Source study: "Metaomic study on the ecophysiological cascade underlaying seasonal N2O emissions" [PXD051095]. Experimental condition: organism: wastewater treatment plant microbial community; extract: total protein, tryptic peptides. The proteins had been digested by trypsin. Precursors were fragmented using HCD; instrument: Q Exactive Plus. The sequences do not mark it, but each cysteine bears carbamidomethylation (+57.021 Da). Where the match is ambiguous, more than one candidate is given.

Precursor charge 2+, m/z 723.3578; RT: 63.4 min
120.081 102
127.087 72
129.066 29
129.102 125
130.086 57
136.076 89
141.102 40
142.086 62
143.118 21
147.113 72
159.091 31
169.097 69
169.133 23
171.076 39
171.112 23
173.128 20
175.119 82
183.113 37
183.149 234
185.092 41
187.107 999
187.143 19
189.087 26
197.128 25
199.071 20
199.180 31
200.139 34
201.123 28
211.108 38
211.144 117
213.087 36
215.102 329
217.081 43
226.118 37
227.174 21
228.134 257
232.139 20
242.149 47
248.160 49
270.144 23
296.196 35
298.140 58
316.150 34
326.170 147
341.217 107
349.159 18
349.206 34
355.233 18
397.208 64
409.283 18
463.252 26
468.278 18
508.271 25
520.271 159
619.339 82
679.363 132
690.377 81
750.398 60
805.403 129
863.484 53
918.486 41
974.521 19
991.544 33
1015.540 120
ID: DVTDPLDAVGNTTK - almost certain
Mods: none; Precursor mass error: -2.4 ppm; Explained intensity: 71%; Bond coverage: 12 of 13; Protein: K(+)-insensitive pyrophosphate-energized proton pump (hppA, A0A6A7RSJ2); Measured neutral mass: 1444.701 Da
Peak annotations: 129.102 y1-H2O; 130.086 y1-NH3; 143.118 int(AV-CO); 147.113 y1; 171.112 int(AV); 173.128 int(VT-CO); 183.113 int(VT-H2O); 183.149 int(PL-CO); 185.092 int(DP-CO); 187.107 a2; 189.087 int(TD-CO); 199.071 int(TD-H2O); 201.123 int(VT); 211.144 int(PL); 213.087 int(DP); 215.102 b2; 217.081 int(TD); 228.134 int(AVG); 248.160 y2; 298.140 b3-H2O; 316.150 b3; 326.170 int(DPL); 349.206 y3; 397.208 int(PLDA); 463.252 y4; 508.271 y10^2; 520.271 y5; 619.339 y6; 690.377 y7; 805.403 y8; 918.486 y9; 1015.540 y10